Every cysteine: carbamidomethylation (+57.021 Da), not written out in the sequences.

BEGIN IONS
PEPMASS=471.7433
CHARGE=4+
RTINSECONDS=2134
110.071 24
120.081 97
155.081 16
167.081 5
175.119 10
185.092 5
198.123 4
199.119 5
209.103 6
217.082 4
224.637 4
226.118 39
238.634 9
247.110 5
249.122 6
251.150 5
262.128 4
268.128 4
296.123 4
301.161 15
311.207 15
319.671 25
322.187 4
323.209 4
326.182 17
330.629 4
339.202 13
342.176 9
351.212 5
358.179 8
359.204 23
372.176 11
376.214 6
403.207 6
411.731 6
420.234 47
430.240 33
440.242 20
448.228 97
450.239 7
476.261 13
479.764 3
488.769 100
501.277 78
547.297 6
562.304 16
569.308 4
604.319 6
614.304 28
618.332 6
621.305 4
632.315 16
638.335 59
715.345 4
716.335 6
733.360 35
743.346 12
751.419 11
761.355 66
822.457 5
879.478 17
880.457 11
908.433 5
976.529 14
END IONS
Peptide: RSGFPSEFPGALHAAPSR, 0.99
Mods: none
Calculated mass: 1882.9438 Da
Error: +0.1 ppm
Matched intensity: 89%
Backbone bonds with an ion: 13 of 17
Measured neutral mass: 1882.944 Da
Order not fixed by the main ion series: R1-G3, P5-S6, P16-S17
Ion assignments:
y10^2+: 488.769
b4: 448.228
imm(F): 120.081
y5: 501.277
b7: 761.355
y6: 638.335
a4: 420.234
int(PGA): 226.118
a7: 733.360
y4: 430.240
b6-H2O: 614.304
y6^2+: 319.671
imm(H): 110.071
y3: 359.204
y9^2+: 440.242
y10^3+: 326.182
y9: 879.478
int(PG): 155.081
y11^2+: 562.304
b6: 632.315
b3: 301.161
y10: 976.529
int(PGAL): 339.202
int(PGALH): 476.261
b7-H2O: 743.346
b7-H2O^2+: 372.176
y7: 751.419
y1: 175.119
y3-NH3: 342.176
int(HA): 209.103
int(PGALHA): 547.297
y7^2+: 376.214
a6: 604.319
y8^2+: 411.731
int(PS-H2O): 167.081
y8: 822.457
int(LH): 251.150
int(PS): 185.092
y6-NH3: 621.305
int(ALH): 322.187
int(SE): 217.082
y10-H2O^2+: 479.764

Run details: The sample material stems from Homo sapiens. MS/MS fragmentation: HCD.